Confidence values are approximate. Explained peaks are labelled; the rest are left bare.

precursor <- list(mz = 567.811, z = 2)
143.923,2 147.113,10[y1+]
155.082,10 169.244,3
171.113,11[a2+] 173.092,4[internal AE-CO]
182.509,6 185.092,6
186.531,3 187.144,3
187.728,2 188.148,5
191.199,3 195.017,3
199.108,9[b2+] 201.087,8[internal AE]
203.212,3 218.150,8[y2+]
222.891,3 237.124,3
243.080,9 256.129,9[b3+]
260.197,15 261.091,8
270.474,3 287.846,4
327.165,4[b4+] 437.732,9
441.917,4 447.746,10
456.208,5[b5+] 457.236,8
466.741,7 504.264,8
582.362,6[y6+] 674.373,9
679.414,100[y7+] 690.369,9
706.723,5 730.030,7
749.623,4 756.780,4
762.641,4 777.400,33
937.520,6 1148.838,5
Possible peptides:
- PTGAEPPPAVAK [very high, 99%]
Elemental formula: C51H83N13O16 | Cleavages seen: 7 of 11 | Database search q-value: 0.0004 | From protein: Microtubule cross-linking factor 1 (Mtcl1, Q3UHU5) | Location: 144-155 | Organism: Mus musculus | Measured neutral mass: 1133.607 Da

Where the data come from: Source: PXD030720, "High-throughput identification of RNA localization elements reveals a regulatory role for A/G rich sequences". The sample was obtained from Mus musculus. Conditions of this sample: material: RNA pull-down eluate from differentiated neuronal cell lysate; extract: desthiobiotinylated RNA affinity purification. The enzyme used for digestion was trypsin. Acquisition instrument: Q Exactive HF. Multiply charged fragments may be listed at their singly charged m/z, since the data were charge-deconvoluted.